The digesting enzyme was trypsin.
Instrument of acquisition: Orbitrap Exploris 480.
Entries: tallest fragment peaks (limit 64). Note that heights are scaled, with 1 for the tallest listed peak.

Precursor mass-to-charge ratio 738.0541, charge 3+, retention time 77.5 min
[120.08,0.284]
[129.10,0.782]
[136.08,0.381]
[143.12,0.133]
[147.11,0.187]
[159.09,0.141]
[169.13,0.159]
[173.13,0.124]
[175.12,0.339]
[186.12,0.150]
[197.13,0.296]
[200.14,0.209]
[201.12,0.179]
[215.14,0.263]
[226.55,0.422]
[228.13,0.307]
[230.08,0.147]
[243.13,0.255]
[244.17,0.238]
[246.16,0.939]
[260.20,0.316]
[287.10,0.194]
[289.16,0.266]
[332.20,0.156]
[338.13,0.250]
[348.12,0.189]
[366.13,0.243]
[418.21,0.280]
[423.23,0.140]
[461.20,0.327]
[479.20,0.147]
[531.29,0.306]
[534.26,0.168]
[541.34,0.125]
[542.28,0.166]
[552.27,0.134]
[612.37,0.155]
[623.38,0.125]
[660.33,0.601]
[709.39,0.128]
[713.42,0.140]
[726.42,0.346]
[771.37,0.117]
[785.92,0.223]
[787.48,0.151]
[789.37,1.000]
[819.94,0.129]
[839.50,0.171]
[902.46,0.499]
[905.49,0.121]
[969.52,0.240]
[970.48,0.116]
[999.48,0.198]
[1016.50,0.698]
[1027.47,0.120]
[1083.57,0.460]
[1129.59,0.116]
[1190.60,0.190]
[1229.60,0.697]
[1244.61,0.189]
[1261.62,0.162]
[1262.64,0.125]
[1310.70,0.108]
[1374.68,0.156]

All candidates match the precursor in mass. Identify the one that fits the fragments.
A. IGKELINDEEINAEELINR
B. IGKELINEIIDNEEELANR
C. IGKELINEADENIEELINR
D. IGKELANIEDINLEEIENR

It's D: IGKELANIEDINLEEIENR. b and y ion matches: 3 for A, 3 for B, 7 for C and 17 for D.

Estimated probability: 99%
What each peak is: 143.12 a2+; 175.12 y1+; 289.16 y2+; 418.21 y3+; 531.29 y4+; 541.34 b5+; 542.28 b10++; 612.37 b6+; 660.33 y5+; 709.39 b7-NH3+; 726.42 b7+; 771.37 y6-H2O+; 789.37 y6+; 839.50 b8+; 902.46 y7+; 999.48 y8-NH3+; 1016.50 y8+; 1083.57 b10+; 1129.59 y9+; 1244.61 y10+; 1310.70 b12+